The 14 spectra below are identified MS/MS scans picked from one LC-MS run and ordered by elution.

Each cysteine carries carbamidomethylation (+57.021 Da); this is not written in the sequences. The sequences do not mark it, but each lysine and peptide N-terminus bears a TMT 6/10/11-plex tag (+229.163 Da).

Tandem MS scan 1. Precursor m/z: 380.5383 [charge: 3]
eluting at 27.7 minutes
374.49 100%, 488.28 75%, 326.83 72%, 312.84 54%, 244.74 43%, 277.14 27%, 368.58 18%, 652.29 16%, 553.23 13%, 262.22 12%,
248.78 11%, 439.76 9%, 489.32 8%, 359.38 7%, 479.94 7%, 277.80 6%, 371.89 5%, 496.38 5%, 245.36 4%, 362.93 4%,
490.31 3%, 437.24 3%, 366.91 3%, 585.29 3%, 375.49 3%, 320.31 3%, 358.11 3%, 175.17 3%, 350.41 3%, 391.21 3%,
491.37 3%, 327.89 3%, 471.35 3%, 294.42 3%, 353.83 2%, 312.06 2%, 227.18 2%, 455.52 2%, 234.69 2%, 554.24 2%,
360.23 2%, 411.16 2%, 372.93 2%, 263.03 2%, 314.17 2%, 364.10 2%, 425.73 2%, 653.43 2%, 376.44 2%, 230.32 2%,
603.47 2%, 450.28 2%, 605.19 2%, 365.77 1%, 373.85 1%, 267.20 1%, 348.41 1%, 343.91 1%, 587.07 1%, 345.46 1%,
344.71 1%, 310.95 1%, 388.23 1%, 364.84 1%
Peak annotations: 175.17 y1 +R, 262.22 y2 +S, 488.28 y4 +PE, 244.74 y4^2, 294.42 y5^2 +V, 359.38 b1 +E, 496.38 b2 +H, 248.78 b2^2, 553.23 b3 +G, 277.14 b3^2, 652.29 b4 +V, 326.83 b4^2, 439.76 b6^2 +PE, 360.23 b1 iso1, 489.32 y4 iso1, 554.24 b3 iso1, 653.43 b4 iso1
First choice: EHGVPESR
How sure: 99%
Alternatives: n/a
Molecular formula: C45[13C]4H79N14[15N]O16; Precursor mass error: -0.3 ppm; Observed mass: 1138.593 Da

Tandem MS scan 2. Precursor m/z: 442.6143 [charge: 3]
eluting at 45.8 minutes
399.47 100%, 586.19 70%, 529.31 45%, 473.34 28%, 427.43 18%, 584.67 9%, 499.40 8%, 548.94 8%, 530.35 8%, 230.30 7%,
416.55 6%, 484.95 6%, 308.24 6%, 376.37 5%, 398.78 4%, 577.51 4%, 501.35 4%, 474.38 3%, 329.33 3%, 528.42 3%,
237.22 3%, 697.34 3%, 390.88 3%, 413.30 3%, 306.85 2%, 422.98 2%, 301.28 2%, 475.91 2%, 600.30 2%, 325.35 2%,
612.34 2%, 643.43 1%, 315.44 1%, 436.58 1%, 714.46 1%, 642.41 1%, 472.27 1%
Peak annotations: 376.37 y1 +K, 473.34 y2 +P, 237.22 y2^2, 399.47 y5^2 +PAR, 499.40 y7^2 +AE, 329.33 b1 +V, 529.31 b3 +AE, 697.34 b5 +PA, 427.43 b6^2 +R, 301.28 a1, 501.35 a3, 474.38 y2 iso1, 530.35 b3 iso1
First choice: VAEPARPK
How sure: 98%
Alternatives: n/a
Molecular formula: C54[13C]8H106N14[15N]2O15; Precursor mass error: -1.7 ppm; Observed mass: 1324.821 Da

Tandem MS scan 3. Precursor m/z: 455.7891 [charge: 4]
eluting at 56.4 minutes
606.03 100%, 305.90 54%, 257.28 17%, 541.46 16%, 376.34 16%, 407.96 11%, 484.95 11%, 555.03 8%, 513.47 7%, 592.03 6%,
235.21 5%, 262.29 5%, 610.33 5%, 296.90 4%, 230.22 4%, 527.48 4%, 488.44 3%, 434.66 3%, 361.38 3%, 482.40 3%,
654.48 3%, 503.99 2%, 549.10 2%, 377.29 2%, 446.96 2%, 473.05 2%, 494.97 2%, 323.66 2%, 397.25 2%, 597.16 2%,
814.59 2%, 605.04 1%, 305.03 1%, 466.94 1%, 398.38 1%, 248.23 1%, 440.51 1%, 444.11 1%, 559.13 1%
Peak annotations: 376.34 y1 +K, 513.47 y2 +H, 257.28 y2^2, 610.33 y3 +P, 305.90 y3^2, 503.99 y7^2, 407.96 b3^2 +KVQ, 484.95 b5^2 +PG, 541.46 b6^2 +L, 606.03 b7^2 +E, 654.48 b8^2 +P, 377.29 y1 iso1
First choice: KVQPGLEPHK
How sure: 99%
Alternatives: n/a
Molecular formula: C75[13C]12H145N18[15N]3O20; Precursor mass error: -0.8 ppm; Observed mass: 1819.127 Da

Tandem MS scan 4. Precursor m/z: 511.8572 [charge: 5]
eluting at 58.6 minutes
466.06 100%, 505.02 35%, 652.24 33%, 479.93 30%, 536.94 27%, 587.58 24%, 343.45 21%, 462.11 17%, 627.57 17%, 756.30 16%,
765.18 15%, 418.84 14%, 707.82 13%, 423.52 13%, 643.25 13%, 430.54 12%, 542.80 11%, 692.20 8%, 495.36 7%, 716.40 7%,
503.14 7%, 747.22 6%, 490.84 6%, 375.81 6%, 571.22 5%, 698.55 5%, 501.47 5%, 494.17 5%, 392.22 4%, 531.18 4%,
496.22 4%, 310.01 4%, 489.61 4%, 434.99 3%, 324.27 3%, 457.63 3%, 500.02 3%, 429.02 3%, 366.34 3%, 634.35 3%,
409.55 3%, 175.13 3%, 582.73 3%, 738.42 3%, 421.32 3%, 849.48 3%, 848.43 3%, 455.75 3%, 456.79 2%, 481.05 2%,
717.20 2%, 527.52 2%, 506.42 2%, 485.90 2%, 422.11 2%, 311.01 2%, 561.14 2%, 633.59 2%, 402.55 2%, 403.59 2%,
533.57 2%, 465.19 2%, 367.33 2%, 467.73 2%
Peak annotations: 175.13 y1 +R, 561.14 y5, 423.52 y7^2 +FH, 479.93 y8^2 +I, 587.58 y10^2 +TN, 652.24 y11^2 +E, 716.40 y12^2 +E, 765.18 y13^2 +P, 542.80 y14^3 +P, 430.54 b5^2, 466.06 b6^2 +A, 627.57 b9^2 +PPE, 692.20 b10^2 +E, 536.94 y9^2 or y14-H2O^3, 643.25 y11-NH3^2 or y11-H2O^2, 707.82 y12-NH3^2 or y12-H2O^2, 756.30 y13-NH3^2 or y13-H2O^2
First choice: HHNLQAPPEETNIFHGAEER
How sure: 99%
Alternatives: n/a
Molecular formula: C108[13C]4H168N33[15N]O35; Precursor mass error: -0.8 ppm; Observed mass: 2554.250 Da

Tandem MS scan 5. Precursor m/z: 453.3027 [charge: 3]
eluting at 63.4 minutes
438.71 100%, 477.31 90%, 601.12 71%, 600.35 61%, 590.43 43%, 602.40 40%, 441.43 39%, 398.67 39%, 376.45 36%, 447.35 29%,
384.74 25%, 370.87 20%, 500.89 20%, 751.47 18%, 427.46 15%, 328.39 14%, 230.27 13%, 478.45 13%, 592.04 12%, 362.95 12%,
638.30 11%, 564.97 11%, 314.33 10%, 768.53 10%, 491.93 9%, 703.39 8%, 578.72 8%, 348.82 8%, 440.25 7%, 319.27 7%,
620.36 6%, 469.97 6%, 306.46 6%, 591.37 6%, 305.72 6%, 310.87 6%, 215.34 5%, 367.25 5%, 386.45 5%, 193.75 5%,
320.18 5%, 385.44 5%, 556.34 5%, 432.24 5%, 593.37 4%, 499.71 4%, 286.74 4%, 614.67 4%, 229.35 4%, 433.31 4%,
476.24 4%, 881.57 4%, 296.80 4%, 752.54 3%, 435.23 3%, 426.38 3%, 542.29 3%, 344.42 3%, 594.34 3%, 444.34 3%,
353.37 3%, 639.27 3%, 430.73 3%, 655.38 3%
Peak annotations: 376.45 y1 +K, 477.31 y2 +T, 590.43 y3 +I, 703.39 y4 +L, 386.45 b1 +R, 655.38 b4 +APT, 328.39 b4^2, 768.53 b5 +L, 384.74 b5^2, 881.57 b6 +I, 441.43 b6^2, 491.93 b7^2 +T, 447.35 precursor-H2O^3, 478.45 y2 iso1, 591.37 y3 iso1
First choice: RAPTLITK
How sure: 99%
Alternatives: n/a
Molecular formula: C56[13C]8H114N14[15N]2O15; Precursor mass error: +0.3 ppm; Observed mass: 1356.886 Da

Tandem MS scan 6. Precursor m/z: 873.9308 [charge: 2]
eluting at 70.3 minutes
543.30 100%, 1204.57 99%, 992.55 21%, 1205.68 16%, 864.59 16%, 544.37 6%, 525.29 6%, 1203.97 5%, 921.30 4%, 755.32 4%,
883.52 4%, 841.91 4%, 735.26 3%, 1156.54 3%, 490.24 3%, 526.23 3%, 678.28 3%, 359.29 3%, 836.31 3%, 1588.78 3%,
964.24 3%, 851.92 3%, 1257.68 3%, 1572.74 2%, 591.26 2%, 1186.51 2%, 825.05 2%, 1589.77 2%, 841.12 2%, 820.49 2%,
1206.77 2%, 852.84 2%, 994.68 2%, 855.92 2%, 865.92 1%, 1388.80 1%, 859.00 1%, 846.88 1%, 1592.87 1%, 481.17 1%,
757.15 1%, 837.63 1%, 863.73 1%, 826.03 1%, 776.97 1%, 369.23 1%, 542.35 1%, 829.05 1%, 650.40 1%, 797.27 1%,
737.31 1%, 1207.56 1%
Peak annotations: 543.30 y5, 755.32 y7 +PD, 883.52 y9 +GA, 1156.54 y12 +SGE, 1257.68 y13 +T, 359.29 b1 +E, 490.24 b2 +M, 591.26 b3 +T, 678.28 b4 +S, 735.26 b5 +G, 921.30 b7 +EG, 992.55 b8 +A, 1204.57 b10 +PD, 1572.74 b14, 525.29 y5-H2O, 836.31 a6, 544.37 y5 iso1, 1205.68 b10 iso1
First choice: EMTSGEGAPDPTAVR
How sure: 99%
Alternatives: n/a
Molecular formula: C69[13C]4H120N19[15N]O27S; Precursor mass error: +0.8 ppm; Observed mass: 1745.847 Da

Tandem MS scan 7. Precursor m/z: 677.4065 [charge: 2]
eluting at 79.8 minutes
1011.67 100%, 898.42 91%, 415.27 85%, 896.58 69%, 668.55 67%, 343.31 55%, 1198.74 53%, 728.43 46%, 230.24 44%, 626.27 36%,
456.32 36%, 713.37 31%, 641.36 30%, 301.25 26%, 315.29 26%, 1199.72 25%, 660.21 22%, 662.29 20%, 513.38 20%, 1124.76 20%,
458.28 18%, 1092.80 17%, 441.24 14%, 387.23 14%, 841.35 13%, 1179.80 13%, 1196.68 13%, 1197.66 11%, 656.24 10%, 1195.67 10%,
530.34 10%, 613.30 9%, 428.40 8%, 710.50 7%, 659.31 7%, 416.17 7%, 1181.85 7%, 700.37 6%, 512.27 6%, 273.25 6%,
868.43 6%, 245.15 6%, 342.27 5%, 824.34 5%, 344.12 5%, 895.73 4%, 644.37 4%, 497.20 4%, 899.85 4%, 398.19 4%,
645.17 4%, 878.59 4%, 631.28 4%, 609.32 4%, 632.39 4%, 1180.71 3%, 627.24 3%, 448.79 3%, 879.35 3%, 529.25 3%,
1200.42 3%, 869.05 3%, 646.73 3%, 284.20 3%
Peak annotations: 458.28 y4, 529.25 y5 +A, 626.27 y6 +P, 713.37 y7 +S, 841.35 y8 +Q, 898.42 y9 +G, 1011.67 y10 +L, 343.31 b1 +L, 456.32 b2 +L, 513.38 b3 +G, 641.36 b4 +Q, 728.43 b5 +S, 896.58 b7 +PA, 1179.80 b10 +PVS, 245.15 y2-NH3, 441.24 y4-NH3, 512.27 y5-NH3, 609.32 y6-NH3, 824.34 y8-NH3, 710.50 b5-H2O, 878.59 b7-H2O, 315.29 a1, 428.40 a2, 668.55 precursor-H2O^2, 627.24 y6 iso1, 1180.71 b10 iso1
First choice: LLGQSPAPVSR
How sure: 99%
Alternatives: n/a
Molecular formula: C57[13C]4H105N16[15N]O17; Precursor mass error: +0.4 ppm; Observed mass: 1352.798 Da

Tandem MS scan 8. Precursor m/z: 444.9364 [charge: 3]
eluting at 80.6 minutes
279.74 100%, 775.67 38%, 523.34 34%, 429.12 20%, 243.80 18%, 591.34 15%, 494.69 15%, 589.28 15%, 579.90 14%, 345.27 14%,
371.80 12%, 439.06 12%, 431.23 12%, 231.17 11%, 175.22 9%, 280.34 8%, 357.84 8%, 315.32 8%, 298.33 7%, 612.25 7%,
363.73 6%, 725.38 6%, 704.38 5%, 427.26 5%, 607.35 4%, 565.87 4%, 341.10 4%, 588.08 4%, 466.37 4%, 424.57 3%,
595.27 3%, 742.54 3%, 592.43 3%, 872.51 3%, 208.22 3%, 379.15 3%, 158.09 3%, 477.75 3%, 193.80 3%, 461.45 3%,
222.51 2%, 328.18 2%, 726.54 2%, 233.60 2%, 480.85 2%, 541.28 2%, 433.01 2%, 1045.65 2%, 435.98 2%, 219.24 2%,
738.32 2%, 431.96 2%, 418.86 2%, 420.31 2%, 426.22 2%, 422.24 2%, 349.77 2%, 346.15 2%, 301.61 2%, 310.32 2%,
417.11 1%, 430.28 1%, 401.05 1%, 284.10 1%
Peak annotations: 175.22 y1 +R, 345.27 y3 +GL, 591.34 y5 +FV, 704.38 y6 +L, 775.67 y7 +A, 193.80 b1^2 +R, 279.74 b3^2 +GD, 315.32 b4^2 +A, 742.54 b5 +L, 371.80 b5^2, 494.69 b7^2 +FV, 1045.65 b8 +G, 523.34 b8^2, 579.90 b9^2 +L, 158.09 y1-NH3, 328.18 y3-NH3, 427.26 y4-NH3, 541.28 b3-NH3, 439.06 precursor-H2O^3, 592.43 y5 iso1
First choice: RGDALFVGLR
How sure: 99%
Alternatives: n/a
Molecular formula: C57[13C]4H102N17[15N]O15; Precursor mass error: -0.2 ppm; Observed mass: 1331.787 Da

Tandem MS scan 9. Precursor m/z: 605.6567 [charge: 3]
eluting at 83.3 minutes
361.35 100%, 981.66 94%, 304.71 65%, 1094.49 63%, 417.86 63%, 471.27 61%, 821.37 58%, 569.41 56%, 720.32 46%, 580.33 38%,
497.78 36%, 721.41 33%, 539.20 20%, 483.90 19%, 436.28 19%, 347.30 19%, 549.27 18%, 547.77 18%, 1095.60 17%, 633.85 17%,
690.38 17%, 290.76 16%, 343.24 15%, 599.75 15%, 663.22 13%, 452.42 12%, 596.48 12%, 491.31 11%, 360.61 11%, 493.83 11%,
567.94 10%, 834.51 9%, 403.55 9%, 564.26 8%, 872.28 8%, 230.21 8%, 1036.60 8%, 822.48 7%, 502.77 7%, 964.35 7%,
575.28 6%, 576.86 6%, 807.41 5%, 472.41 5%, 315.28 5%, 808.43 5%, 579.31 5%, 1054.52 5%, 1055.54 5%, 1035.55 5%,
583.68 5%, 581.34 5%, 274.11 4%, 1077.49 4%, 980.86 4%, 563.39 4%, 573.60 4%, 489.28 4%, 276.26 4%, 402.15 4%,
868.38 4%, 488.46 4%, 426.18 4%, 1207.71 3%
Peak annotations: 276.26 y2 +TR, 436.28 y3 +C, 549.27 y4 +L, 663.22 y5 +N, 720.32 y6 +G, 360.61 y6^2, 821.37 y7 +T, 491.31 y8^2 +C, 1094.49 y9 +L, 547.77 y9^2, 1207.71 y10 +I, 343.24 b1 +I, 471.27 b2 +Q, 304.71 b3^2 +H, 834.51 b5 +IL, 417.86 b5^2, 497.78 b6^2 +C, 576.86 b8^2 +TG, 633.85 b9^2 +N, 690.38 b10^2 +L, 402.15 y7-H2O^2, 964.35 y8-NH3, 567.94 b8-H2O^2, 315.28 a1, 580.33 a3, 599.75 precursor-H2O^3, 472.41 b2 iso1, 822.48 y7 iso1
First choice: IQHILCTGNLCTR
How sure: 99%
Alternatives: n/a
Molecular formula: C73[13C]4H132N23[15N]O22S2; Precursor mass error: -0.6 ppm; Observed mass: 1813.948 Da

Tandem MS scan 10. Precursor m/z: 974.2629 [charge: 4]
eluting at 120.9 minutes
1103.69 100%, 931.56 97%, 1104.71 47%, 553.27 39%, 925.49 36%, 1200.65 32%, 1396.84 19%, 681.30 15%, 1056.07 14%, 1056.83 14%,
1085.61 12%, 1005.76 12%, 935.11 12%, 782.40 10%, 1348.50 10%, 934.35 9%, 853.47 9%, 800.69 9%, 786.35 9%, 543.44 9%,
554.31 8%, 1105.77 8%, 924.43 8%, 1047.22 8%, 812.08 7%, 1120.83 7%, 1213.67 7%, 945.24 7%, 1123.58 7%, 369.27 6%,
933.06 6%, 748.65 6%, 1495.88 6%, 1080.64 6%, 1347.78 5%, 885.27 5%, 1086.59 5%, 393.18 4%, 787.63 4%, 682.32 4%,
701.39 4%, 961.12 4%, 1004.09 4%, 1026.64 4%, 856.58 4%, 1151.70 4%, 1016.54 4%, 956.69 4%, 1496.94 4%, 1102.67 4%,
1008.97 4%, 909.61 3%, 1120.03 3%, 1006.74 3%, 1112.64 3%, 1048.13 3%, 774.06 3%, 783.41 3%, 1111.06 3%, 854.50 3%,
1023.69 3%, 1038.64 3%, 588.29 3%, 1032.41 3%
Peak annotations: 369.27 y3 +PPR, 553.27 y5 +PS, 681.30 y6 +Q, 782.40 y7 +T, 853.47 y8 +A, 924.43 y9 +A, 1023.69 y10 +V, 1080.64 y11 +G, 1347.78 y30^2, 588.29 b4, 701.39 b5 +L, 1016.54 b8 +VDT, 1103.69 b9 +S, 1200.65 b10 +P, 1495.88 b13 +PPT, 1085.61 b9-H2O, 554.31 y5 iso1, 682.32 y6 iso1, 783.41 y7 iso1, 854.50 y8 iso1, 1086.59 b9-H2O iso1, 1104.71 b9 iso1, 1496.94 b13 iso1
First choice: GAVMLVDTSPPPTPGPAAPASATPSATAAGVAATQPSPPR
How sure: 90%
Alternatives: n/a
Molecular formula: C167[13C]4H278N45[15N]O55S; Precursor mass error: +0.7 ppm; Observed mass: 3893.022 Da

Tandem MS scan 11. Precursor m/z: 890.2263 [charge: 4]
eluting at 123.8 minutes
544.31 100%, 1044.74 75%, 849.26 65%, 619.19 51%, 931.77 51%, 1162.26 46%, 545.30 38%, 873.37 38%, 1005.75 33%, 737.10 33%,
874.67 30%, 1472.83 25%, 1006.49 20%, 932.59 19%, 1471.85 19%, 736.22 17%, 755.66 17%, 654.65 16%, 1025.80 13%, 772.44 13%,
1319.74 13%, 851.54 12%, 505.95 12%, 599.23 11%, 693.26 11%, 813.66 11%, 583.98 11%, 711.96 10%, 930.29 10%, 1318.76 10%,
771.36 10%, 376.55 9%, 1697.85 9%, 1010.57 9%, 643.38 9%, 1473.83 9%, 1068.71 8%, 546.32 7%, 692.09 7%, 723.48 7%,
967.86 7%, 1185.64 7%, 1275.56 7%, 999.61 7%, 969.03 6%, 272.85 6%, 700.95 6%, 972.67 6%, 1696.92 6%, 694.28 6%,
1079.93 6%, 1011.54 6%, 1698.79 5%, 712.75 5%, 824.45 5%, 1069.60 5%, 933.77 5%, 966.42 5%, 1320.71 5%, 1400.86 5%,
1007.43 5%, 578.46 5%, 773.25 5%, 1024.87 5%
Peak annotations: 544.31 y3 +PAK, 272.85 y3^2, 643.38 y4 +V, 771.36 y6 +GA, 1010.57 y9 +PAA, 505.95 y9^2, 619.19 y11^2 +PE, 654.65 y12^2 +A, 711.96 y13^2 +D, 755.66 y14^2 +S, 931.77 y18^2, 1079.93 y22^2, 873.37 b7, 1400.86 b12, 700.95 b12^2, 813.66 b15^2 +APG, 1696.92 b16 +A, 1024.87 b20^2, 1068.71 b21^2 +S, 824.45 y7-H2O, 1471.85 y30^2 or b13, 545.30 y3 iso1, 1011.54 y9 iso1
First choice: AEEGTGVPTLSEAPGAPAALSDAPEPAAGAVPAK
How sure: 90%
Alternatives: n/a
Molecular formula: C150[13C]8H255N37[15N]2O53; Precursor mass error: +2.7 ppm; Observed mass: 3556.876 Da

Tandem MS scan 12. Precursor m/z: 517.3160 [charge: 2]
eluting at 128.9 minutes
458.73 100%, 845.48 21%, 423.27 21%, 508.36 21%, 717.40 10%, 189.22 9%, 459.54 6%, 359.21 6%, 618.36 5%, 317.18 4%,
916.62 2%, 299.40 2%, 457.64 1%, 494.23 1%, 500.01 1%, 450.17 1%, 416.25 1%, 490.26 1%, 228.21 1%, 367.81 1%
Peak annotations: 189.22 y2 +AV, 317.18 y3 +Q, 490.26 b2 +LF, 618.36 b3 +Q, 717.40 b4 +V, 845.48 b5 +Q, 916.62 b6 +A, 508.36 precursor-H2O^2
First choice: LFQVQAV
How sure: 99%
Alternatives: n/a
Molecular formula: C46[13C]4H81N10[15N]O12; Precursor mass error: +0.4 ppm; Observed mass: 1032.617 Da

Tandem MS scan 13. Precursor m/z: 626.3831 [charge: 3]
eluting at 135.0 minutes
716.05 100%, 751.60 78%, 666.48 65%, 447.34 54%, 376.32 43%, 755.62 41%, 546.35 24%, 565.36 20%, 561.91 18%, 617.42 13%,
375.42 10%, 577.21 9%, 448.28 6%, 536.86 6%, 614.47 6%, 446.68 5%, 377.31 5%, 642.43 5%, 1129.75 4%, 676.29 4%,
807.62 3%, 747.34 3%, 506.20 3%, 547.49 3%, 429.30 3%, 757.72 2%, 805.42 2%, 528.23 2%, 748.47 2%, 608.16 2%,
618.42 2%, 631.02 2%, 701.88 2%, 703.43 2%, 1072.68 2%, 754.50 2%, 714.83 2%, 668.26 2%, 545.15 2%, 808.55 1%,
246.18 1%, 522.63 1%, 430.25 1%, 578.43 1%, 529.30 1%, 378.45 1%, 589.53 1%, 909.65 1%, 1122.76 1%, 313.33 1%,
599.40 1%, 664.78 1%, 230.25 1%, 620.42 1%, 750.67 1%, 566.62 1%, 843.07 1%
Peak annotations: 376.32 y1 +K, 447.34 y2 +A, 546.35 y3 +V, 617.42 y4 +A, 805.42 y6 +GM, 561.91 y9^2 +PGY, 642.43 b4, 755.62 b5 +I, 909.65 b7 +PG, 1072.68 b8 +Y, 536.86 b8^2, 1129.75 b9 +G, 565.36 b9^2, 666.48 b11^2 +MA, 716.05 b12^2 +V, 751.60 b13^2 +A, 429.30 y2-H2O, 614.47 a4, 377.31 y1 iso1, 448.28 y2 iso1, 547.49 y3 iso1
First choice: SLVIIPGYGMAVAK
How sure: 99%
Alternatives: n/a
Molecular formula: C82[13C]8H151N17[15N]2O21S; Precursor mass error: +0.7 ppm; Observed mass: 1876.127 Da

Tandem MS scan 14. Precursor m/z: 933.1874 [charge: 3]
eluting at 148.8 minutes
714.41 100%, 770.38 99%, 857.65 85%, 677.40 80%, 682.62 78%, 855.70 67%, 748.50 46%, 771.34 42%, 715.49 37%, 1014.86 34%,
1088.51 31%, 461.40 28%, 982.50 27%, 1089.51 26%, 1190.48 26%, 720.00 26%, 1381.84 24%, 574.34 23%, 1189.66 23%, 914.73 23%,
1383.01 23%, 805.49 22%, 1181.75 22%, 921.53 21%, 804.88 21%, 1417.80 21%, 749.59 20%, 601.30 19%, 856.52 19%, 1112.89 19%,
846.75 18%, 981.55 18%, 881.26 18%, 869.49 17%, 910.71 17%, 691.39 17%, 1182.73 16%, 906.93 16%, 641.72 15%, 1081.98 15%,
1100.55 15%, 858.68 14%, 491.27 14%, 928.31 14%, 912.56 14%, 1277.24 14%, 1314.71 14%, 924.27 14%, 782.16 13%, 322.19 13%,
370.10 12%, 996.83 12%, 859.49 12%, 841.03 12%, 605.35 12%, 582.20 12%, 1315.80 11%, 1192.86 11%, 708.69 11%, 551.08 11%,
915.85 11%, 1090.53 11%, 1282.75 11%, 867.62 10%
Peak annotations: 461.40 y4, 574.34 y5 +L, 770.38 y7 +PV, 857.65 y8 +S, 1088.51 y10 +CA, 1189.66 y11 +T, 601.30 b4, 714.41 b5 +L, 981.55 b8 +PGI, 1181.75 b10 +TV, 1282.75 b11 +T, 1381.84 b12 +V, 720.00 b13^2 +G, 748.50 b14^2 +G, 855.70 b16^2 +LT, 1014.86 b19^2 +CAS, 1112.89 b21^2 +PV, 846.75 b16-H2O^2, 715.49 b5 iso1, 771.34 y7 iso1, 1089.51 y10 iso1, 1182.73 b10 iso1, 1383.01 b12 iso1
First choice: GSNLLPGITVTVGGLTCASPVLNTAR
How sure: 99%
Alternatives: n/a
Molecular formula: C118[13C]4H210N33[15N]O38S; Precursor mass error: +1.2 ppm; Observed mass: 2796.540 Da

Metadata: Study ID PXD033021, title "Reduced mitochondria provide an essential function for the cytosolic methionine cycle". Taxonomy: Paratrimastix pyriformis. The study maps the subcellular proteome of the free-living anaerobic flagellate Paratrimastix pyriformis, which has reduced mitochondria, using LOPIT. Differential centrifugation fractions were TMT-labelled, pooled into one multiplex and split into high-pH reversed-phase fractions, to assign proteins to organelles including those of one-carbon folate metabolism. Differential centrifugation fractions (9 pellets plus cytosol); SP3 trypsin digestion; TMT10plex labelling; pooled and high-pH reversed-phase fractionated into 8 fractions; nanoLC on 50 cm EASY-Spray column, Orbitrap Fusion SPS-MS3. Enzyme used for proteolysis: trypsin. MS2 spectra: CID, acquired on Orbitrap Fusion. Low-resolution MS/MS; allow 0.5 m/z on fragment masses.